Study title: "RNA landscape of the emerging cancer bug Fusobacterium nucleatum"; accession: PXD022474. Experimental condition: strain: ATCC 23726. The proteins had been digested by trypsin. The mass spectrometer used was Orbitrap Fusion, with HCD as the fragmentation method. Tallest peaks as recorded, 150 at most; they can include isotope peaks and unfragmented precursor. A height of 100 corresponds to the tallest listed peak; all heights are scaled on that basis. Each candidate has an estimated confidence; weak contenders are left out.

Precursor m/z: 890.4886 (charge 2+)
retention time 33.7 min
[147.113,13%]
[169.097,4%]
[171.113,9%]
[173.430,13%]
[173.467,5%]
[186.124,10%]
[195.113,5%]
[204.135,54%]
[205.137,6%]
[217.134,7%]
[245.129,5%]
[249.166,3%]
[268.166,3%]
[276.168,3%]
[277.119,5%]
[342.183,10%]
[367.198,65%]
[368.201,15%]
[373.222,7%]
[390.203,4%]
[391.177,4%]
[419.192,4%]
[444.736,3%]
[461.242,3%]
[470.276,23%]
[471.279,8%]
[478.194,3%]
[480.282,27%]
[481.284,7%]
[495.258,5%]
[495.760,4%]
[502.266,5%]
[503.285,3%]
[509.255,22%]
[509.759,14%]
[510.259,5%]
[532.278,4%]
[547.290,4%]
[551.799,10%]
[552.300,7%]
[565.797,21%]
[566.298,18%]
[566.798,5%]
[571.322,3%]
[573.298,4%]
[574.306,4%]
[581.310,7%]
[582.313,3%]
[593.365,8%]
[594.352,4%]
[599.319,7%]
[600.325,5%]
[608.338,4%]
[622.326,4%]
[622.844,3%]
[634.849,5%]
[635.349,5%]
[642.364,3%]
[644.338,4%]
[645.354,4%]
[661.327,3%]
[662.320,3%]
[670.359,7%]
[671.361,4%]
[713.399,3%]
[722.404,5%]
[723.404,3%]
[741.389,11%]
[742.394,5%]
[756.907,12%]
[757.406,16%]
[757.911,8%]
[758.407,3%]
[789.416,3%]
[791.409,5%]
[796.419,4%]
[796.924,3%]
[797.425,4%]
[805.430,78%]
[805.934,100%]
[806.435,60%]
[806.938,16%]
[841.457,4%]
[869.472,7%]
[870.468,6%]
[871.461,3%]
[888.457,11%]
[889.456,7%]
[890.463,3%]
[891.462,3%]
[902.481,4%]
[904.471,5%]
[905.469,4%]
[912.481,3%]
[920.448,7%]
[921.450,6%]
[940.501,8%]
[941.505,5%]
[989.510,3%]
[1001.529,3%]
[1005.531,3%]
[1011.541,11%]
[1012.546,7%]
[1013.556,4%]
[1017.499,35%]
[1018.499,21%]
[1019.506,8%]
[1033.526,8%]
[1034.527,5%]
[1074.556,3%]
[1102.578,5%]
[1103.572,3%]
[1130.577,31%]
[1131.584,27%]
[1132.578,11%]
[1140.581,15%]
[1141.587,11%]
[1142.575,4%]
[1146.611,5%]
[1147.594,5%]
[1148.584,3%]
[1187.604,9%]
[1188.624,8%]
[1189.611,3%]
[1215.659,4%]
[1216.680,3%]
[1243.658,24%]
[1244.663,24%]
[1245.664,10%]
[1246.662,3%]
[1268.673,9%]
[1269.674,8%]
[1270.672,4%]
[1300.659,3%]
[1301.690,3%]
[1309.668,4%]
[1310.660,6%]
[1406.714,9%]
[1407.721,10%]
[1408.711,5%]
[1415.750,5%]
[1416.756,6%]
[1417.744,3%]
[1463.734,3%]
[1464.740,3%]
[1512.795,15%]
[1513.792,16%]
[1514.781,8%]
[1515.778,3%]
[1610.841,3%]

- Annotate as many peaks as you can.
  147.113 y1 +K, 204.135 y2 +G, 367.198 y3 +Y, 480.282 y4 +L, 593.365 y5 +I, 722.404 y6 +E, 869.472 y7 +F, 940.501 y8 +A, 1011.541 y9 +A, 1140.581 y10 +E, 1268.673 y11 +K, 634.849 y11(2+), 1415.750 y12 +F, 1512.795 y13 +P, 756.907 y13(2+), 805.430 y14(2+) +P, 171.113 b2 +VA, 268.166 b3 +P, 1187.604 b11, 186.124 y2-H2O, 796.419 y14-H2O(2+), 373.222 internal PFK, 390.203 internal FEI, 419.192 internal EAAF, 470.276 internal PPFK, 502.266 internal PFKE, 503.285 internal FEIL, 573.298 internal PFKEA, 599.319 internal PPFKE, 644.338 internal PFKEAA, 205.137 y2 13C, 368.201 y3 13C, 471.279 internal PPFK 13C, 481.284 y4 13C, 600.325 internal PPFKE 13C, 635.349 y11(2+) 13C, 723.404 y6 13C, 757.406 y13(2+) 13C, 757.911 y13(2+) 13C2, 758.407 y13(2+) 13C3, 796.924 y14-H2O(2+) 13C, 797.425 y14-H2O(2+) 13C2, 805.934 y14(2+) 13C, 806.435 y14(2+) 13C2, 806.938 y14(2+) 13C3, 941.505 y8 13C, 1012.546 y9 13C, 1013.556 y9 13C2, 1141.587 y10 13C, 1269.674 y11 13C, 1270.672 y11 13C2, 1416.756 y12 13C, 1513.792 y13 13C

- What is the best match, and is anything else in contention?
  VAPPFKEAAFEILYGK
How sure: 99%

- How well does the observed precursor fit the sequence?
  We calculate m/z 890.4876, so the error is +1.1 ppm.

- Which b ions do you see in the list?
  b2, b3 and b11.

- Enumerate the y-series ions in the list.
  y1, y2, y3, y4, y5, y6, y7, y8, y9, y10, y11, y12, y13 and y14.

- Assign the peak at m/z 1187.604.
  m/z 1187.604 is due to b11, that is, the first 11 residues (VAPPFKEAAFE), charge 1+.